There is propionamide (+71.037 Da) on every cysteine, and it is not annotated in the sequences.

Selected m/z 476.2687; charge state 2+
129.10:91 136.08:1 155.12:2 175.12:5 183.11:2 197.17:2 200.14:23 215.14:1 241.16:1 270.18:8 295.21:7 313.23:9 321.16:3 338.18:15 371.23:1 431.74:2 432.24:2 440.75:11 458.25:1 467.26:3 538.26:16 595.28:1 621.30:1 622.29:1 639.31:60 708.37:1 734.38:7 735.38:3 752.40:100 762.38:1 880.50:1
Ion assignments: 752.40 -> y6; 639.31 -> y5; 200.14 -> b2; 538.26 -> y4; 338.18 -> y2; 440.75 -> y7^2; 313.23 -> b3; 295.21 -> b3-H2O; 734.38 -> y6-H2O; 175.12 -> y1; 735.38 -> y6-NH3; 321.16 -> y2-NH3; 431.74 -> y7-H2O^2; 183.11 -> b2-NH3; 432.24 -> y7-NH3^2; 215.14 -> internal-LT; 621.30 -> y5-H2O; 622.29 -> y5-NH3; 136.08 -> immonium Y; 880.50 -> y7
Ranked matches:
1. AKLTAEYR 99%
Modified residues: none
Chemical formula: C42H70N12O13
Share of listed intensity explained: 71%
Observed mass: 950.523 Da
Order not fixed by the main ion series: A5-E6

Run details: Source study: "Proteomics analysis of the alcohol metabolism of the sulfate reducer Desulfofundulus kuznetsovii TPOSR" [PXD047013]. Species of origin: Desulfofundulus sp. TPOSR. Recorded for this sample: strain: TPOSR (DSM 110707); genome: GCF_011393055.1; material: cells; treatment: lactate (20 mM) as electron donor; time: mid-exponential phase. For digestion, trypsin was used. How were the spectra acquired? On Orbitrap Exploris 480, using HCD.